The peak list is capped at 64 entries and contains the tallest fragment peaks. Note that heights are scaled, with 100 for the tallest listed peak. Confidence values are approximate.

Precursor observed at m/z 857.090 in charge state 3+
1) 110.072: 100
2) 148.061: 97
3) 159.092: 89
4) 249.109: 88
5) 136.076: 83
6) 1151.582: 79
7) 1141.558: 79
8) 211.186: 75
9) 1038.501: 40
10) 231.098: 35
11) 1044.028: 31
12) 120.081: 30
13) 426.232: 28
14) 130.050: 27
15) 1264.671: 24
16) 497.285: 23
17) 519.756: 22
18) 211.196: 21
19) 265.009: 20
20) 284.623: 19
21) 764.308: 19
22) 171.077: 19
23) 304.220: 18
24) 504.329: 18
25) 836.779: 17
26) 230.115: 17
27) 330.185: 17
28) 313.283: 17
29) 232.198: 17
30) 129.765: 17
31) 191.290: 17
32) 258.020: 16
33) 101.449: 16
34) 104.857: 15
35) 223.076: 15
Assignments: 148.06 y1; 249.11 y2; 497.29 b4; 1038.50 b9; 519.76 b9^2; 1151.58 b10; 1264.67 b11; 1044.03 b18^2; 130.05 y1-H2O; 231.10 y2-H2O; 110.07 immonium H; 120.08 immonium F; 136.08 immonium Y
First choice: FVIHPESNNLIIIETDHNAYTE (strong, 90%)
Modifications: none
Chemical formula: C115H173N29O38
Monoisotopic mass: 2568.2496 Da
Explained intensity: 54%
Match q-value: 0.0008
Species: Homo sapiens
Measured neutral mass: 2568.248 Da
Termini: one end was not made by the enzyme

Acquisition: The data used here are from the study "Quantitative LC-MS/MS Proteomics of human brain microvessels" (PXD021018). The sample was taken from Homo sapiens. Sample conditions: material: brain microvessels; extract: tryptic peptides (FASP). Proteolysis was carried out with trypsin. Precursors were fragmented using HCD; instrument: Q Exactive HF.